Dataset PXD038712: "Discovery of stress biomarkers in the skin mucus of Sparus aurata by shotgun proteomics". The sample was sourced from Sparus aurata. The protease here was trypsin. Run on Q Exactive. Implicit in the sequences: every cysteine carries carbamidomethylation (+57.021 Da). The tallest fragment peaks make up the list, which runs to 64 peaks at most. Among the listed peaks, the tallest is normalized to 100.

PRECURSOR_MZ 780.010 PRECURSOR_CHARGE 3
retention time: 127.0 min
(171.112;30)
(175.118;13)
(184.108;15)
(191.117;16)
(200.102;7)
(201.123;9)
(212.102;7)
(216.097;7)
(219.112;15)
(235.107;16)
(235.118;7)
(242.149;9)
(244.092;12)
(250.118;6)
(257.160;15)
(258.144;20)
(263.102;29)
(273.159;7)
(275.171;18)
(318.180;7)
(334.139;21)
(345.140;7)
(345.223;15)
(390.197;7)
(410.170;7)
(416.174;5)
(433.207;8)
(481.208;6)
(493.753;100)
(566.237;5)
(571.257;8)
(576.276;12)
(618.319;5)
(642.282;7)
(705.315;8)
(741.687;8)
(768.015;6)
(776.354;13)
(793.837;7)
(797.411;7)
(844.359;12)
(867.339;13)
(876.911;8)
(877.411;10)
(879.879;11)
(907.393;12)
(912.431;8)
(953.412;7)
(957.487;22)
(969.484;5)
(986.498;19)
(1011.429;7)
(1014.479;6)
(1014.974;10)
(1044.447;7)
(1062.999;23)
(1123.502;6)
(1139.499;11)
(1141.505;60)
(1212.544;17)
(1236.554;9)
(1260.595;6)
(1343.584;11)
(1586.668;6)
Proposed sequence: VAFDFATNEMAPHMAEWDQK (very strong, 99%)
PTMs: none; Calculated monoisotopic mass: 2337.0194 Da; Matched intensity: 42%; Backbone bonds with an ion: 16 of 19; Observed mass: 2337.008 Da
Ions assigned: 171.11 is b2; 257.16 is y2-H2O; 258.14 is y2-NH3; 275.17 is y2; 318.18 is b3; 334.14 is int AFD; 345.14 is int TNE; 390.20 is y3; 410.17 is int FDF; 416.17 is int ATNE; 433.21 is b4; 481.21 is int AFDF; 566.24 is int PHMAE; 571.26 is y9^2; 576.28 is y4; 705.32 is y5; 776.35 is y6; 793.84 is y13^2; 844.36 is y14^2; 879.88 is y15^2; 907.39 is y7; 953.41 is y16^2; 1044.45 is y8; 1123.50 is y9-H2O; 1141.51 is y9; 1212.54 is y10; 1343.58 is y11; 1586.67 is y13